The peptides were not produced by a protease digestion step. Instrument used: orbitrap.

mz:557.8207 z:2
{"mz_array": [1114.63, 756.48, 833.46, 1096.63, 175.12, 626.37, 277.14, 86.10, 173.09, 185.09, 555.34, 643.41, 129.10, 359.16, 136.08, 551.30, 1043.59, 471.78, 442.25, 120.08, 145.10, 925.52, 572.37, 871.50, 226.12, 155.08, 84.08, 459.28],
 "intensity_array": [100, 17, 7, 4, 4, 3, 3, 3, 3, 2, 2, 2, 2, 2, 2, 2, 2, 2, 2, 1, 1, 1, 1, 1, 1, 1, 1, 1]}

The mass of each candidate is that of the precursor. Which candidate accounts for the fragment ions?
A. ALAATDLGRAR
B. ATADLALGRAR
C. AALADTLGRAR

B, namely ATADLALGRAR. b and y ions matched to peaks: 4 for A, 10 for B and 4 for C.

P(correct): 0.99
Identified fragments: 175.12 (y1), 459.28 (y4), 572.37 (y5), 643.41 (y6), 756.48 (y7), 871.50 (y8), 471.78 (y9++), 1043.59 (y10), 173.09 (b2), 359.16 (b4), 442.25 (y4-NH3), 555.34 (y5-NH3), 626.37 (y6-NH3), 925.52 (y9-NH3), 155.08 (b2-H2O), 226.12 (b3-H2O), 145.10 (a2), 1114.63 (prec), 86.10 (Imm-L/I)